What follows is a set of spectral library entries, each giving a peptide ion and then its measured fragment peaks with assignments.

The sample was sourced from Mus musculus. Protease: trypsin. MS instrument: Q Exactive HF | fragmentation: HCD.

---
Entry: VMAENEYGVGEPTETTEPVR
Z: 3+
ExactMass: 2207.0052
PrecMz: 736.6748
data:
- mz: 155.118
  rel_int: 152
- mz: 170.045
  rel_int: 71
- mz: 171.113
  rel_int: 138
  annotation: "internal PT-CO"
- mz: 175.119
  rel_int: 127
  annotation: "y1"
- mz: 181.097
  rel_int: 95
  annotation: "internal PT-H2O"
- mz: 187.072
  rel_int: 176
  annotation: "internal GE"
- mz: 199.108
  rel_int: 147
  annotation: "internal PT"
- mz: 200.104
  rel_int: 72
- mz: 201.123
  rel_int: 77
- mz: 203.121
  rel_int: 132
  annotation: "a2"
- mz: 215.139
  rel_int: 214
- mz: 218.150
  rel_int: 430
- mz: 231.096
  rel_int: 82
  annotation: "internal TE"
- mz: 231.116
  rel_int: 67
  annotation: "b2"
- mz: 242.149
  rel_int: 66
- mz: 243.132
  rel_int: 246
- mz: 310.140
  rel_int: 113
  annotation: "internal EPT-H2O"
- mz: 314.170
  rel_int: 79
- mz: 328.149
  rel_int: 66
  annotation: "internal EPT"
- mz: 333.179
  rel_int: 123
- mz: 346.125
  rel_int: 189
- mz: 354.214
  rel_int: 66
  annotation: "y3-NH3"
- mz: 371.240
  rel_int: 351
  annotation: "y3"
- mz: 431.196
  rel_int: 88
  annotation: "b4"
- mz: 432.244
  rel_int: 71
- mz: 443.259
  rel_int: 65
- mz: 500.284
  rel_int: 135
  annotation: "y4"
- mz: 506.263
  rel_int: 150
  annotation: "y9-H2O(2+)"
- mz: 515.265
  rel_int: 443
  annotation: "y9(2+)"
- mz: 561.796
  rel_int: 214
- mz: 582.835
  rel_int: 331
- mz: 601.330
  rel_int: 278
  annotation: "y5"
- mz: 656.016
  rel_int: 98
- mz: 656.359
  rel_int: 69
- mz: 674.281
  rel_int: 90
  annotation: "b6"
- mz: 702.379
  rel_int: 439
  annotation: "y6"
- mz: 762.409
  rel_int: 188
- mz: 801.377
  rel_int: 73
- mz: 813.408
  rel_int: 65
  annotation: "y7-H2O"
- mz: 831.421
  rel_int: 440
  annotation: "y7"
- mz: 874.457
  rel_int: 72
- mz: 877.339
  rel_int: 104
  annotation: "b8-NH3"
- mz: 883.469
  rel_int: 98
- mz: 888.460
  rel_int: 79
- mz: 894.359
  rel_int: 146
  annotation: "b8"
- mz: 902.440
  rel_int: 80
- mz: 932.470
  rel_int: 407
  annotation: "y8"
- mz: 942.446
  rel_int: 110
- mz: 947.506
  rel_int: 83
- mz: 951.525
  rel_int: 121
- mz: 957.486
  rel_int: 77
- mz: 983.022
  rel_int: 92
- mz: 995.503
  rel_int: 87
- mz: 1011.513
  rel_int: 244
  annotation: "y9-H2O"
- mz: 1012.536
  rel_int: 179
- mz: 1013.555
  rel_int: 217
- mz: 1029.522
  rel_int: 1000
  annotation: "y9"
- mz: 1043.518
  rel_int: 163
- mz: 1084.633
  rel_int: 147
- mz: 1085.615
  rel_int: 84
- mz: 1197.569
  rel_int: 104
  annotation: "y11-H2O"
- mz: 1215.589
  rel_int: 169
  annotation: "y11"
- mz: 1306.663
  rel_int: 115
- mz: 1523.802
  rel_int: 65
Estimated probability: 0.99

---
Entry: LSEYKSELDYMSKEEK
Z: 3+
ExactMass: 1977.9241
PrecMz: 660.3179
data:
- mz: 136.076
  rel_int: 160
  annotation: "immonium Y"
- mz: 147.113
  rel_int: 171
  annotation: "y1"
- mz: 152.034
  rel_int: 70
- mz: 169.061
  rel_int: 184
- mz: 173.129
  rel_int: 175
  annotation: "a2"
- mz: 175.118
  rel_int: 51
- mz: 183.113
  rel_int: 49
  annotation: "b2-H2O"
- mz: 186.088
  rel_int: 336
- mz: 186.123
  rel_int: 50
- mz: 201.124
  rel_int: 123
  annotation: "b2"
- mz: 204.134
  rel_int: 54
- mz: 215.139
  rel_int: 60
- mz: 226.154
  rel_int: 72
- mz: 227.102
  rel_int: 87
- mz: 238.082
  rel_int: 66
- mz: 240.134
  rel_int: 57
- mz: 248.161
  rel_int: 70
- mz: 255.109
  rel_int: 226
- mz: 258.145
  rel_int: 100
  annotation: "y2-H2O"
- mz: 273.120
  rel_int: 193
- mz: 275.172
  rel_int: 69
- mz: 297.156
  rel_int: 107
- mz: 319.161
  rel_int: 72
- mz: 323.171
  rel_int: 60
- mz: 340.195
  rel_int: 57
- mz: 346.206
  rel_int: 59
- mz: 368.193
  rel_int: 60
- mz: 378.097
  rel_int: 56
- mz: 425.249
  rel_int: 51
- mz: 426.242
  rel_int: 99
- mz: 432.247
  rel_int: 50
- mz: 433.249
  rel_int: 133
- mz: 443.262
  rel_int: 1000
- mz: 454.240
  rel_int: 214
- mz: 456.215
  rel_int: 156
- mz: 497.318
  rel_int: 83
- mz: 553.314
  rel_int: 53
- mz: 556.345
  rel_int: 84
- mz: 620.325
  rel_int: 133
  annotation: "y5"
- mz: 641.330
  rel_int: 99
- mz: 689.859
  rel_int: 96
- mz: 703.380
  rel_int: 78
- mz: 739.400
  rel_int: 121
- mz: 743.873
  rel_int: 50
  annotation: "y12(2+)"
- mz: 751.362
  rel_int: 90
  annotation: "y6"
- mz: 774.919
  rel_int: 195
- mz: 801.435
  rel_int: 53
- mz: 807.449
  rel_int: 91
- mz: 818.413
  rel_int: 155
- mz: 825.385
  rel_int: 71
  annotation: "y13(2+)"
- mz: 849.423
  rel_int: 55
- mz: 869.439
  rel_int: 153
- mz: 876.404
  rel_int: 72
- mz: 878.482
  rel_int: 88
- mz: 933.435
  rel_int: 542
  annotation: "y15(2+)"
- mz: 961.527
  rel_int: 95
- mz: 979.530
  rel_int: 96
- mz: 982.510
  rel_int: 56
- mz: 1029.449
  rel_int: 78
  annotation: "y8"
- mz: 1046.521
  rel_int: 140
- mz: 1069.560
  rel_int: 165
- mz: 1070.538
  rel_int: 53
- mz: 1133.553
  rel_int: 377
- mz: 1358.615
  rel_int: 88
  annotation: "y11"
Estimated probability: 0.99